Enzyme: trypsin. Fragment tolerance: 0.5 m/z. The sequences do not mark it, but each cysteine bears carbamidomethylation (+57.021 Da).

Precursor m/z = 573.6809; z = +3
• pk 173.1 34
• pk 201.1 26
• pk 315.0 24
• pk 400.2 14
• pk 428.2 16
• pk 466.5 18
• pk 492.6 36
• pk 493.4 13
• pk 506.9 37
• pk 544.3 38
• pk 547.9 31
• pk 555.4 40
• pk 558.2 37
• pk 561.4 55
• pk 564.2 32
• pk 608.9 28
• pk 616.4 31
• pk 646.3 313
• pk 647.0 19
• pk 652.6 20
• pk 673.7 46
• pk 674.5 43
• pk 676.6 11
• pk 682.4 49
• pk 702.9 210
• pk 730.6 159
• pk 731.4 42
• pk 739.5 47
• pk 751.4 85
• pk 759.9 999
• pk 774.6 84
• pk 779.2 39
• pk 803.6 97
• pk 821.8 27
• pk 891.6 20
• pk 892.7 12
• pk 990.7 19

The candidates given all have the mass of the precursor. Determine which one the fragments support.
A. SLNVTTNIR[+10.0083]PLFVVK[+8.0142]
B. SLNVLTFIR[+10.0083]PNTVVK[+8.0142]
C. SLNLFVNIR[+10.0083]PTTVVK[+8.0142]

Candidate C. Matched b and y ions per candidate: 6 for A, 4 for B and 10 for C.

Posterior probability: 0.99
Peaks accounted for: 555.4 -> y5; 652.6 -> y6; 646.3 -> y11++; 702.9 -> y12++; 759.9 -> y13++; 201.1 -> b2; 315.0 -> b3; 428.2 -> b4; 173.1 -> a2; 751.4 -> y13-NH3++ or y13-H2O++